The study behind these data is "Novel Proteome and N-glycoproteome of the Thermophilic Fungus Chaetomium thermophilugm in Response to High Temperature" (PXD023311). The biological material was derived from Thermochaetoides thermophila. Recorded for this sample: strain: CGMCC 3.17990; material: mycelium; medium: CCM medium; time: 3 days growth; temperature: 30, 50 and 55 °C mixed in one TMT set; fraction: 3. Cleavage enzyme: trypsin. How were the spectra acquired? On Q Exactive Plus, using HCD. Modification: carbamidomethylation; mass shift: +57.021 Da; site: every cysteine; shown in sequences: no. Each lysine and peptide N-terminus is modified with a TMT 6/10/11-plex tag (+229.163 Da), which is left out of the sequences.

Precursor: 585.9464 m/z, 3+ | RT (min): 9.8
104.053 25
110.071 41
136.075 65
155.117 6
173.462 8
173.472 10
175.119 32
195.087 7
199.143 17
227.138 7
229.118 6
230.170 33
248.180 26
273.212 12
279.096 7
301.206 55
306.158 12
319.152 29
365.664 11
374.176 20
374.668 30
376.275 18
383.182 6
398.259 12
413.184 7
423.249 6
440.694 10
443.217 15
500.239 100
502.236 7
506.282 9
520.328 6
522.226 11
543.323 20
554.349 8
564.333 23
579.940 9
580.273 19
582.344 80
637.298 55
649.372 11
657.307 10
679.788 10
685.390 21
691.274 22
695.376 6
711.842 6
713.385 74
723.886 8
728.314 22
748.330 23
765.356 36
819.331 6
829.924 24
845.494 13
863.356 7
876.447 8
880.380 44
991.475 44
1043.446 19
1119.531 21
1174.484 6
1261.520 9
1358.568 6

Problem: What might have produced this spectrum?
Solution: APPSMYDQHGHMR
Est. probability: 0.99
Competing matches: none

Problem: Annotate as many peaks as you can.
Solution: {"104.05": "imm(M)", "110.07": "imm(H)", "136.08": "imm(Y)", "175.12": "y1", "195.09": "int. HG", "230.17": "cleaved tag", "273.21": "a1", "279.10": "int. YD", "301.21": "b1", "306.16": "y2", "319.15": "y5++", "374.67": "y6-NH3++", "383.18": "y6++", "398.26": "b2", "413.18": "int. PPSM", "440.69": "y7++", "443.22": "y3", "500.24": "y4", "522.23": "y8++", "554.35": "a4", "564.33": "b4-H2O", "579.94": "precursor-H2O+++", "580.27": "precursor-NH3+++", "582.34": "b4", "637.30": "y5", "657.31": "b10++", "679.79": "y11++", "685.39": "a5", "691.27": "int. PPSMYD", "695.38": "b5-H2O", "713.39": "b5", "728.31": "y12++", "748.33": "y6-NH3", "765.36": "y6", "863.36": "y7-NH3", "876.45": "b6", "880.38": "y7", "991.48": "b7", "1043.45": "y8", "1119.53": "b8", "1174.48": "y9", "1261.52": "y10", "1358.57": "y11"}

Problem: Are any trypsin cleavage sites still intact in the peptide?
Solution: Missed sites: 0.

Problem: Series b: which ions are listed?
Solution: b1, b2, b4, b5, b6, b7, b8 and b10.

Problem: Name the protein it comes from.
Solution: C2H2-type domain-containing protein (CTHT_0025430, G0S5Z1, Chaetomium thermophilum), residues 277 to 289.